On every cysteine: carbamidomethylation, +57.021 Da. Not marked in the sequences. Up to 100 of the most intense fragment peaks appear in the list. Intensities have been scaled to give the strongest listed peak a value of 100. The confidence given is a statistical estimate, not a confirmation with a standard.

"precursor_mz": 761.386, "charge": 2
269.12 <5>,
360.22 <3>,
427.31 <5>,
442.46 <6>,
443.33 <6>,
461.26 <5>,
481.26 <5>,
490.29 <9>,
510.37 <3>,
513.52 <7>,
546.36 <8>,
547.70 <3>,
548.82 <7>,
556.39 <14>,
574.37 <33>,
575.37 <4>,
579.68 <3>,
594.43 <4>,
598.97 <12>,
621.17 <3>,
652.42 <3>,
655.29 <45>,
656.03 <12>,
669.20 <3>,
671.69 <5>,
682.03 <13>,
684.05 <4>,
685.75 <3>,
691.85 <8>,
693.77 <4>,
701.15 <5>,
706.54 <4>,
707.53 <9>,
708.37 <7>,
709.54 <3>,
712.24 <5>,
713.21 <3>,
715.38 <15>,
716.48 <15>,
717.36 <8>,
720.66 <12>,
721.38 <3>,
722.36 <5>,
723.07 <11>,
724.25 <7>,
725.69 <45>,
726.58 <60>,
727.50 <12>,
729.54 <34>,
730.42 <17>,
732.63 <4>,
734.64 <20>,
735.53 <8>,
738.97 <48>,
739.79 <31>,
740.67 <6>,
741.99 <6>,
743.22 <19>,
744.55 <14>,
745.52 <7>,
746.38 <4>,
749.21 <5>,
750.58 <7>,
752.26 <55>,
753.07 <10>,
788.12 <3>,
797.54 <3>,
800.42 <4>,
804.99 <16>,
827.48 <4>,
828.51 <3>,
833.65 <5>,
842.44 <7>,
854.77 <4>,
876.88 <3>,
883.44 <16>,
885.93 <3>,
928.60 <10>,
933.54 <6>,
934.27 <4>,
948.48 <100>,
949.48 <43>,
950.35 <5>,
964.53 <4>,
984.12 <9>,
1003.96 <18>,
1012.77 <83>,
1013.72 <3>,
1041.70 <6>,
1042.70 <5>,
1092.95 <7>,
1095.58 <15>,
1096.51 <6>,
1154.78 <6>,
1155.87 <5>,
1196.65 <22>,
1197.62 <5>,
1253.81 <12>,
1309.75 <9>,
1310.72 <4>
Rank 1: VILTM[+15.9949]PETMSVER
Match probability: 0.99
Monoisotopic mass: 1520.7579 Da
Matched intensity: 34%
Precursor neutral mass: 1520.757 Da
Peak annotations:
b4	427.31
y4	490.29
a5	546.36
b5-H2O	556.39
b5	574.37
b5 iso1	575.37
y10(2+)	598.97
y11(2+)	655.29
y6	722.36
precursor-H2O(2+)	752.26
b7	800.42
b8-H2O	883.44
y8	948.48
y8 iso1	949.48
y9	1095.58
y9 iso1	1096.51
y10	1196.65
y10 iso1	1197.62
y11	1309.75
y11 iso1	1310.72

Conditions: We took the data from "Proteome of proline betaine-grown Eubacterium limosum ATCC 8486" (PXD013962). Source species: Eubacterium limosum. The sample: strain: ATCC 8486; material: cells; medium: defined medium with 50 mM proline betaine; treatment: growth substrate proline betaine. Proteolysis was carried out with trypsin. Data acquired on Orbitrap Fusion. Low-resolution MS/MS; allow 0.5 m/z on fragment masses.